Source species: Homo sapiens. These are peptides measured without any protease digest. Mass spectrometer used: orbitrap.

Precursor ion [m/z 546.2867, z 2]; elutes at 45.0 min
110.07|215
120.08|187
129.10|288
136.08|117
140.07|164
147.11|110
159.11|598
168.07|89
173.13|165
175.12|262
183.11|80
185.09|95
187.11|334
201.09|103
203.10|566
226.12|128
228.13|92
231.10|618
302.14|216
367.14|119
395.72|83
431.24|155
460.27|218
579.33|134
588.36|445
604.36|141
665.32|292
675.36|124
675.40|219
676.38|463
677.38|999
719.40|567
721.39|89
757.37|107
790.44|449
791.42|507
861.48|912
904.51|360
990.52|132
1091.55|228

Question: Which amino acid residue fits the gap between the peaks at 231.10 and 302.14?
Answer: The gap is 71.04, which matches alanine (A), residue mass 71.04.

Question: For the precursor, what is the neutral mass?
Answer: Using (m/z − 1.00728) × 2, the mass is 1090.559 Da.

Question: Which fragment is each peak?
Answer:
- y3, 460.27
- y4, 588.36
- y5, 719.40
- y6, 790.44
- y6++, 395.72
- y7, 861.48
- y7++, 431.24
- y8, 990.52
- b2, 231.10
- b3, 302.14
- a2, 203.10

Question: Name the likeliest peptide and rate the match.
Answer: TEAAMKVRW (confidence 99%)

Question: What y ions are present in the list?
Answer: y3, y4, y5, y6, y7 and y8.